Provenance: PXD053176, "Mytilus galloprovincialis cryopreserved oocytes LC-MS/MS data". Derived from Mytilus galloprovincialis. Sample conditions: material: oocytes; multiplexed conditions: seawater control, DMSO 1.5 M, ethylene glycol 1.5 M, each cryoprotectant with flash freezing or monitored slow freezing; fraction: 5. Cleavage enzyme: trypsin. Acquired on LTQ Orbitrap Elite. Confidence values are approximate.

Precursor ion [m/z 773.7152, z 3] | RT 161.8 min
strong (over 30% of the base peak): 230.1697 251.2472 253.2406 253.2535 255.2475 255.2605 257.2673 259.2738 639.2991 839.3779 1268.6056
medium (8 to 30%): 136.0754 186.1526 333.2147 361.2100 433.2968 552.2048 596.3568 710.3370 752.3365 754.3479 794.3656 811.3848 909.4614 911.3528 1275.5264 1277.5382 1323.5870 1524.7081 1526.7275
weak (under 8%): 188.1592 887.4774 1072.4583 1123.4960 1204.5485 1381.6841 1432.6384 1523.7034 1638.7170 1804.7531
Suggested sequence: (tmt)-MYDAEVIPFDYQYGK(tmt) and a sodium ion in place of a proton (+21.982 Da), position not fixed by the fragments (confidence 0.90)
Source protein: Vitellogenin (MGAL_10B083961, A0A8B6F3S5)
Organism: Mytilus galloprovincialis
Measured neutral mass: 2318.124 Da
Fragment assignments: y2 +GK(tmt) (433.2968) | y3 +Y (596.3568) | y5 +YQ (887.4774) | y8 +PFD(na) (1268.6056) | y9 +I (1381.6841) | b1 +(tmt)-M (361.2100) | b3 +YD (639.2991) | b4 +A (710.3370) | b5 +E (839.3779) | b10 (1432.6384) | a1 (333.2147) | a5 (811.3848) | Y immonium (136.0754) | intact tag (230.1697)